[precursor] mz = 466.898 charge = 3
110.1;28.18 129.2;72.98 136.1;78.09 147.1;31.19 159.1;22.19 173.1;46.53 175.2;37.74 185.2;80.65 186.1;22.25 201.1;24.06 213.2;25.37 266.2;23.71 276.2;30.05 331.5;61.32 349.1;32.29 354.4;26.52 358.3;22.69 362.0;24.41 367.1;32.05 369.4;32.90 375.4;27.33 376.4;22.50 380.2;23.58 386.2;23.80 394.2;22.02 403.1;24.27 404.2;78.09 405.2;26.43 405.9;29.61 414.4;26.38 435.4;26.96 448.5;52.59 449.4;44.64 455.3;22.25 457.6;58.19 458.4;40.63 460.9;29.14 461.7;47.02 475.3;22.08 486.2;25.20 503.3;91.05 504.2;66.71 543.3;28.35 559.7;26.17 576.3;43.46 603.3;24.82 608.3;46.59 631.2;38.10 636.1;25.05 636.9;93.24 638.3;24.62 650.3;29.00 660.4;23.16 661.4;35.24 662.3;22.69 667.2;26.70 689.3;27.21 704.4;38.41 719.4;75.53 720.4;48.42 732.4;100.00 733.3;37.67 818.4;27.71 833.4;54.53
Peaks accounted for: y6 = 732.4; y4 = 503.3; Imm-Y = 136.1; y3 = 404.2; y7^2+ or b7^2+ = 448.5; y5 = 631.2; y1 = 175.2; y6 M+1 = 733.3; y6^2+ = 367.1; y2 = 276.2; parent-18^3+ = 460.9; b5 = 667.2; y3 M+1 = 405.2; b4-18 or y4-17 = 486.2; y10^2+ = 636.1; b3 = 403.1; y3-18 = 386.2
Putative peptide: KNC(+57.02)TYTQVQTR [confident]
Formula: C57H95N19O20S
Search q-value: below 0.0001
Neutral mass: 1397.672 Da
Stretches of unproven order: N2-C3, T4-Y5

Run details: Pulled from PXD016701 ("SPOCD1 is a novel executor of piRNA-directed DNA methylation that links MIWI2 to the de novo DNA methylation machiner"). The sample originates from Mus musculus. The sample: material: foetal testis; time: embryonic day 16.5; genotype: wild type; treatment: benzonase; extract: anti-HA immunoprecipitation. For digestion, trypsin was used. Instrument: Orbitrap Fusion Lumos (fragmentation by HCD). Fragments were measured at unit resolution, so match them within 0.5 m/z.